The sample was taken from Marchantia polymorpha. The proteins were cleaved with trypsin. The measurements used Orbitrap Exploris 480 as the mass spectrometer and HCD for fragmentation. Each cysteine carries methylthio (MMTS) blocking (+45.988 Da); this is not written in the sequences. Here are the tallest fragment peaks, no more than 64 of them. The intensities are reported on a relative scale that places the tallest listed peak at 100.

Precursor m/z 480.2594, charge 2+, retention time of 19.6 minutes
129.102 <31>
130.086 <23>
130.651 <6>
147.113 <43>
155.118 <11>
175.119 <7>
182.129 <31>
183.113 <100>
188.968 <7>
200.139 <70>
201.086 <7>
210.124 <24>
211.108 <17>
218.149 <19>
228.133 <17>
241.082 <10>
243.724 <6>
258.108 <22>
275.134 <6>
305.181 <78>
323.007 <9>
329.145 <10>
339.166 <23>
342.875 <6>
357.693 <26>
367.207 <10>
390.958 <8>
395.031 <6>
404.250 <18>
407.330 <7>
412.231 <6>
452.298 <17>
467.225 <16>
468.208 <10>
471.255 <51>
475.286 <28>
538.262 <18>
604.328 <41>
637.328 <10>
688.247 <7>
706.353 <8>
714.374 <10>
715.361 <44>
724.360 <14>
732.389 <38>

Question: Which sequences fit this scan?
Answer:
1. QVQEAVSAK [0.99]

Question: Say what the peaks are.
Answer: 305.181 is y3, 200.139 is a2, 471.255 is prec-H2O 2+, 715.361 is y7-NH3, 147.113 is y1, 604.328 is y6, 732.389 is y7, 129.102 is y1-H2O, 475.286 is y5, 357.693 is y7-H2O 2+, 210.124 is b2-H2O, 339.166 is b3-NH3, 130.086 is y1-NH3, 258.108 is internal-QE, 218.149 is y2, 404.250 is y4, 538.262 is b5-H2O, 228.133 is b2, 211.108 is b2-NH3, 467.225 is b4-H2O, 724.360 is b7-H2O, 637.328 is b6-H2O, 468.208 is b4-NH3, 714.374 is y7-H2O, 329.145 is internal-QEA, 201.086 is internal-EA

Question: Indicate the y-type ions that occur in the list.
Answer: y1, y2, y3, y4, y5, y6 and y7.